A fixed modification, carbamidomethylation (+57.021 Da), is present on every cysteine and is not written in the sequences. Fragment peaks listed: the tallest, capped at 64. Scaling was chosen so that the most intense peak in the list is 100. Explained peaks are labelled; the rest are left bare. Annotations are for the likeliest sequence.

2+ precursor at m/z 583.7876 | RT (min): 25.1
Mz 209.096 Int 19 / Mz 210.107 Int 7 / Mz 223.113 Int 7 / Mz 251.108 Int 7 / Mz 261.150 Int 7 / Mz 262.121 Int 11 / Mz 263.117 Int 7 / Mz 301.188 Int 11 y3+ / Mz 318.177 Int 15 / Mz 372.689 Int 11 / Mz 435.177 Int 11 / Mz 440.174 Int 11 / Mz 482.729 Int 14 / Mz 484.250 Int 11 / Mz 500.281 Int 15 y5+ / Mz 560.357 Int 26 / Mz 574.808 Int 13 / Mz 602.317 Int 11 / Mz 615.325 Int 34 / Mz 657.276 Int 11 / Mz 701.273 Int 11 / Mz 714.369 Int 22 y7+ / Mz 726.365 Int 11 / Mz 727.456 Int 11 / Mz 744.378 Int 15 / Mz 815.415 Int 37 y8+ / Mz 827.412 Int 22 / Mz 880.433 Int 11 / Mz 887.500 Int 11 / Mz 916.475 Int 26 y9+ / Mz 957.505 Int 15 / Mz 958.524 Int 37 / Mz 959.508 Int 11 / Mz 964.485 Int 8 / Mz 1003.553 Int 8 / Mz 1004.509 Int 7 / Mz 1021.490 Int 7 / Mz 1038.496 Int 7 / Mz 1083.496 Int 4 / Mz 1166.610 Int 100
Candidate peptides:
  YSTTVDAQGPK - 0.99
Modified residues: none; Calculated monoisotopic mass: 1165.5615 Da; Precursor error: -0.7 ppm; Backbone bonds with an ion: 5 of 10; Measured neutral mass: 1165.561 Da; Order taken from the database: Y1-S2, V5-D6, A7-Q8, G9-K11

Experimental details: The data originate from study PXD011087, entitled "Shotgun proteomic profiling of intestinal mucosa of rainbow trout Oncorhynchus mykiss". Species sampled: Oncorhynchus mykiss. Sample conditions: material: posterior intestinal mucosa; treatment: mock exposure (sterile tryptic soya broth); time: 3 days post exposure; extract: FASP tryptic digest. Protease for the digest: trypsin. The experiment used TripleTOF 5600 as its mass spectrometer.